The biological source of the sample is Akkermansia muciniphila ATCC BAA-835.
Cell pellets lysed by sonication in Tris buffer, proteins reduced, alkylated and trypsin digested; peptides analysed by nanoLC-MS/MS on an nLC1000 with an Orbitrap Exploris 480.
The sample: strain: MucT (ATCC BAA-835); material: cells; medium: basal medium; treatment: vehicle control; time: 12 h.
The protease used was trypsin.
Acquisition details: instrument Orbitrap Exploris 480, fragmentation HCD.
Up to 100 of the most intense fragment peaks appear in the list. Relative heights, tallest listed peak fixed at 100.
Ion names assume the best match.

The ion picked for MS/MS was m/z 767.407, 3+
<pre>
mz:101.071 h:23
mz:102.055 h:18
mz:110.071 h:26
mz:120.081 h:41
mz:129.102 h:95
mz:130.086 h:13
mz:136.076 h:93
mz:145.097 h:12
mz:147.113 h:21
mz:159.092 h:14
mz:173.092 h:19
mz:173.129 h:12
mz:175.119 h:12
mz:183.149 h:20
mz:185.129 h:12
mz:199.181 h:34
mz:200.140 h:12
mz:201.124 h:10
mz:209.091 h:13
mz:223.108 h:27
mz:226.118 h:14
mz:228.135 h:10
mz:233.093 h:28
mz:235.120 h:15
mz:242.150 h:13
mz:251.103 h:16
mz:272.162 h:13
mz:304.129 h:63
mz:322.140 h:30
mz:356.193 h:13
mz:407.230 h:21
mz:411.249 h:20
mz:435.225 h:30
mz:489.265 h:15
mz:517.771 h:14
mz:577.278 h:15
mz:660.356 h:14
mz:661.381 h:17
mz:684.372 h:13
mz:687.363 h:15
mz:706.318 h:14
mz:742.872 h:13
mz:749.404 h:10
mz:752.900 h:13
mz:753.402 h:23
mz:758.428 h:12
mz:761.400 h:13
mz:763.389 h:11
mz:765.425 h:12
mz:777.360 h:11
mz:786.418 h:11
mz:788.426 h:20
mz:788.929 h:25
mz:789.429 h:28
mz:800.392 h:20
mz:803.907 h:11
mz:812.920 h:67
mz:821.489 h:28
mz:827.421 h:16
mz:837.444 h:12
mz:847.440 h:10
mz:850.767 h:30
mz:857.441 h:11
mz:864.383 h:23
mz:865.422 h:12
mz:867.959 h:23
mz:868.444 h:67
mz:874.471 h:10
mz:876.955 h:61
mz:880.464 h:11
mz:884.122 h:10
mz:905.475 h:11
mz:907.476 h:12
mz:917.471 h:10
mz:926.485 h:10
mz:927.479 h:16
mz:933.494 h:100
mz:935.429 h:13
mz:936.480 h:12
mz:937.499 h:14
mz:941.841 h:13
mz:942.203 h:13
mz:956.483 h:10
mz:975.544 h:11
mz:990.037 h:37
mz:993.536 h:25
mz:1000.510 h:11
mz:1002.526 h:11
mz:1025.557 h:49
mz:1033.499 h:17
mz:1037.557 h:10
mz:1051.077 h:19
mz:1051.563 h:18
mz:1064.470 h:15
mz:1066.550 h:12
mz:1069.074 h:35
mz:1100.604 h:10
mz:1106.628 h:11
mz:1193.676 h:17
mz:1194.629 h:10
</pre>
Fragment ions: [(147.113, "y1+ +K"), (821.489, "y6+"), (411.249, "y6++"), (993.536, "y8+ +GD"), (1106.628, "y9+ +L"), (661.381, "y11++ +KS"), (812.920, "y14++ +GMD"), (876.955, "y15++ +Q"), (933.494, "y16++ +I"), (990.037, "y17++ +L"), (660.356, "y17+++"), (1025.557, "y18++ +A"), (1069.074, "y19++ +S"), (251.103, "b2+ +YS"), (322.140, "b3+ +A"), (435.225, "b4+ +L"), (129.102, "y1-H2O+"), (130.086, "y1-NH3+"), (803.907, "y14-H2O++"), (867.959, "y15-H2O++"), (868.444, "y15-NH3++"), (233.093, "b2-H2O+"), (304.129, "b3-H2O+"), (223.108, "a2+"), (407.230, "a4+"), (761.400, "parent-H2O+++"), (173.129, "internal SL-CO"), (185.129, "internal AL"), (201.124, "internal SL"), (242.150, "internal IQ"), (272.162, "internal SAL"), (101.071, "imm Q"), (102.055, "imm E"), (136.076, "imm Y")]
Suggested sequence: YSALIQGMDKSLGDIREYLK - confident, 99%
Formula: C102H166N26O32S | Explained intensity: 53% | Backbone bonds with an ion: 11 of 19 | Protein: Sulfatase (Amuc_1755, B2UML7) | Taxon: Akkermansia muciniphila